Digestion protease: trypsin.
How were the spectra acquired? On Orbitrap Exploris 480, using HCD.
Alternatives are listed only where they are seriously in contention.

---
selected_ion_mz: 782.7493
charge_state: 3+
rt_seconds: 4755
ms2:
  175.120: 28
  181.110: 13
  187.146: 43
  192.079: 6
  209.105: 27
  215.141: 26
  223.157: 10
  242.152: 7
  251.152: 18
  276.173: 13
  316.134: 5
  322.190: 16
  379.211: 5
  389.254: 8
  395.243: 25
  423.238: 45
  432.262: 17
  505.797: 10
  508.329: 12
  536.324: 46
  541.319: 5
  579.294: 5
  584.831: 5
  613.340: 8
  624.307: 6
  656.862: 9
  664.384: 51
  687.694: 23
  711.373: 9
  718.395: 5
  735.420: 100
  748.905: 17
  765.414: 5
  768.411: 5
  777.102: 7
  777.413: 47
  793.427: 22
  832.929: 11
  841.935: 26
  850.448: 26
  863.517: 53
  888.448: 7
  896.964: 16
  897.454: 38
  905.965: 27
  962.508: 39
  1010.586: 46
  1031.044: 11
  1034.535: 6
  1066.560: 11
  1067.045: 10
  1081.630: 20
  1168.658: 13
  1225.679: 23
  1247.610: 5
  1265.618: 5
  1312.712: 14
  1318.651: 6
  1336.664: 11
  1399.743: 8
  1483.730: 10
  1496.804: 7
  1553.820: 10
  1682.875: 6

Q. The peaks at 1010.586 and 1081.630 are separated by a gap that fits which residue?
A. Spacing 71.044 -> alanine (A), residue mass 71.037.

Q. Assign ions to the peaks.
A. 175.120 (y1), 389.254 (y3), 735.420 (y6), 863.517 (y7), 432.262 (y7(2+)), 1010.586 (y8), 505.797 (y8(2+)), 1081.630 (y9), 541.319 (y9(2+)), 1168.658 (y10), 584.831 (y10(2+)), 1225.679 (y11), 613.340 (y11(2+)), 1312.712 (y12), 656.862 (y12(2+)), 1399.743 (y13), 1496.804 (y14), 748.905 (y14(2+)), 1553.820 (y15), 777.413 (y15(2+)), 962.508 (y18(2+)), 1031.044 (y19(2+)), 687.694 (y19(3+)), 1066.560 (y20(2+)), 711.373 (y20(3+)), 215.141 (b2), 423.238 (b4), 536.324 (b5), 664.384 (b6), 793.427 (b7), 850.448 (b8), 1034.535 (b10), 1265.618 (b13), 1336.664 (b14), 1483.730 (b15), 1682.875 (b17), 841.935 (b17(2+)), 905.965 (b18(2+)), 718.395 (y6-17), 768.411 (y15-18(2+)), 1247.610 (b13-18), 624.307 (b13-18(2+)), 1318.651 (b14-18), 832.929 (b17-18(2+)), 896.964 (b18-18(2+)), 897.454 (b18-17(2+)), 187.146 (a2), 395.243 (a4), 508.329 (a5), 181.110 (AH-28 internal), 209.105 (AH internal), 223.157 (HL-28 internal), 242.152 (LQ internal), 251.152 (HL internal), 276.173 (FK internal), 322.190 (LAH internal), 379.211 (HLQ internal)

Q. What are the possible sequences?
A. TLAHLQEGPSSGSAFKAQFTIR
P(correct): 99%
Lower-ranked matches: -